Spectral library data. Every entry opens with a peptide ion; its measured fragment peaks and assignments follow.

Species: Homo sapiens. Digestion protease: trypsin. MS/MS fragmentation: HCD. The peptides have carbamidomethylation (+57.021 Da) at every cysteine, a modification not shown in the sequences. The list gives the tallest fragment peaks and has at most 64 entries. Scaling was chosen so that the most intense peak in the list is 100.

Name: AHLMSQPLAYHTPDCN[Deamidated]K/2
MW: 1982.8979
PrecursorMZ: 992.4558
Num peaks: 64
110.071 12 imm H
129.102 25 y1-H2O
147.113 4 y1
166.061 5
181.109 13 a2
192.077 13
209.103 100 b2
282.145 11
304.174 4 b3-H2O
322.187 96 b3
422.171 18 y3
453.229 17 b4
479.261 10
499.792 4
522.250 10 b5-H2O
540.264 9 b5
541.254 4
557.291 5
634.252 53 y5
650.305 24 b6-H2O
665.337 5
668.317 28 b6
691.338 17
716.351 4
735.303 18 y6
763.398 4
771.906 17
772.407 41
822.376 6
872.355 17 y7
878.453 10 b8
888.411 5 y15²⁺
888.916 9 y15²⁺+i
931.938 24
948.937 4
949.478 9 b9
956.936 5 y16²⁺
974.478 4
979.572 5
983.458 10 prec-H2O²⁺
983.953 18 prec-NH3²⁺
984.443 19
1035.417 10 y8
1106.455 11 y9
1113.560 4
1205.542 5
1250.621 5
1298.578 4 y11-H2O
1300.578 5
1316.588 44 y11
1351.652 6
1427.617 5 y12-NH3
1428.635 5
1430.701 14 b13-NH3
1431.703 19 b13-NH3+i
1435.651 10
1531.667 16 y13
1532.691 19
1533.666 4
1564.697 15
1662.721 10 y14
1663.734 18 y14+i
1664.713 11
1752.745 12
Probability correct: 0.99

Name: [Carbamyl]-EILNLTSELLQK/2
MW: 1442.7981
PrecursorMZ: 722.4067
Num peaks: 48
102.055 17 imm E
120.081 18
129.102 5 y1-H2O
130.086 3 y1-NH3
136.075 3
145.060 17 a1
147.112 5 y1
150.506 2
169.097 3
173.055 100 b1
173.091 2
181.096 4
199.180 9 int. IL-CO
200.139 2 int. LN-CO
215.139 5 int. LT
217.080 4 int. SE
227.174 4 int. IL
228.134 14 int. LN
235.665 2
240.134 3
242.148 3 int. LQ
257.160 9 y2-H2O
258.144 21 a2
275.171 7 y2
283.142 2
286.139 61 b2
300.118 3 int. TSE-H2O
318.131 4 int. TSE
327.165 3
330.164 4 int. SEL
341.219 5 int. ILN
371.229 3 a3
388.253 14 y3
399.223 8 b3
403.261 3
413.200 3
429.241 8
431.210 3 int. LTSE
472.251 2
501.341 4 y4
626.351 3 b5
641.312 4
659.348 3
689.010 3
717.409 5 y6
818.450 12 y7
931.530 4 y8
1045.580 3 y9
Probability correct: 0.99

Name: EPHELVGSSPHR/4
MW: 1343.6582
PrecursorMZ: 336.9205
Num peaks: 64
110.071 7 imm H
117.065 5 int. GS-CO
120.073 5
120.081 100
129.102 8 int. VG-CO
134.044 5
145.060 8 int. GS
157.096 6 int. VG
157.133 6
169.134 4
175.119 33 y1
177.102 27
181.096 4
183.148 3
191.066 19
191.081 5
196.072 4
204.135 6
205.097 56
205.119 42 y3²⁺
214.082 21
235.118 16 int. PH
239.629 32 y4-H2O²⁺
241.988 13
248.634 21 y4²⁺
249.097 5 int. HE-H2O
249.189 3
250.987 85
267.108 8 int. HE
271.639 29
272.969 4
274.138 4
280.644 4
292.150 17 y5²⁺
298.160 4
302.652 6
303.202 5
305.990 14
307.974 3
308.899 6
311.655 15 y6-H2O²⁺
312.177 18 y2
316.176 4
320.660 30 y6²⁺
346.150 36 b3-H2O
369.732 14
370.193 5 y7²⁺
370.235 18
380.192 4 int. HEL
409.229 96 y3
447.196 28
474.209 5
475.192 97 b4-H2O
489.265 16
496.258 26 y4
540.998 4
560.295 25
570.268 6
575.343 4
583.296 7 y5
588.275 49 b5-H2O
640.317 28 y6
739.465 4
1338.239 5
Probability correct: 0.98

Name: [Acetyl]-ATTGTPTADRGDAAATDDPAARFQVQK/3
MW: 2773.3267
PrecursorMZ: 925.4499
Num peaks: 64
110.072 16
129.102 16 y1-H2O
130.086 14 y1-NH3
147.113 21 y1
157.097 6
197.092 11 b2-H2O
209.139 31
215.102 12 b2
237.135 40
257.160 11 y2-H2O
258.144 14 y2-NH3
275.171 13 y2
276.145 11
280.129 6
298.139 29 b3-H2O
316.149 8 b3
324.166 16
355.161 36 b4-H2O
373.171 15 b4
428.211 7
474.219 15 b5
514.290 6 y9-NH3²⁺
522.801 100 y9²⁺
580.314 21 y10²⁺
767.711 8
770.432 7
791.424 6
794.911 7 y15²⁺
807.412 7
854.415 10
887.769 11 y26³⁺
888.433 27
898.490 9
916.481 14
919.447 17 prec-H2O³⁺
958.983 7 y18²⁺
960.519 9
961.529 14
962.533 14
1044.595 44 y9
1059.541 10
1142.538 15
1143.056 9
1151.064 43 y22²⁺
1159.619 15 y10
1160.640 6
1186.534 9 b12
1201.053 7 b24²⁺
1201.569 15
1230.100 18 y24²⁺
1236.595 6
1250.594 10 b25²⁺
1257.542 17
1274.648 6 y11
1280.626 8 y25²⁺
1300.604 6
1314.624 9 b26²⁺
1375.693 6 y12
1525.790 7
1526.795 19
1612.858 7
1613.827 28
1615.730 9 b17
1730.749 22 b18
Probability correct: 0.99

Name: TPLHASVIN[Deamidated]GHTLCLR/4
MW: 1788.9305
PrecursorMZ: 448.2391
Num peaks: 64
129.103 15
136.076 21
143.118 15
157.133 6
159.113 6 int. SV-CO
166.086 23
169.133 6
171.099 5
171.112 71 a2
175.119 23 y1
183.149 29
185.128 16
185.165 23
187.108 6 int. SV
187.144 6
195.088 6 int. GH
209.104 14 int. HA
211.181 5
223.156 6 int. LH-CO
239.176 27
251.150 15 int. LH
274.187 7
279.170 100
284.197 29 a3
332.206 6
342.705 36
343.211 6
348.202 6 int. PLH
359.204 9
373.223 5
391.210 24 y6-H2O²⁺
395.202 6 int. HASV
400.216 16 y6²⁺
419.720 8 y7-H2O²⁺
420.226 15
428.726 15 y7²⁺
468.722 6
474.267 21
477.234 34 y8-H2O²⁺
486.239 51 y8²⁺
487.587 15
493.589 19 y13³⁺
494.259 13
531.281 7 y14³⁺
533.777 18 y9-H2O²⁺
542.782 27 y9²⁺
546.294 6
561.323 27 y4
562.319 7
563.633 6 y15³⁺
587.339 18
607.315 6 b6
626.367 6
635.831 7 y11²⁺
658.387 18
662.366 59 y5
663.361 16
671.344 6 y12²⁺
684.405 36
688.385 6 b7-H2O
797.409 7
971.471 39 y8
1084.545 6 y9
1595.548 5
Probability correct: 0.99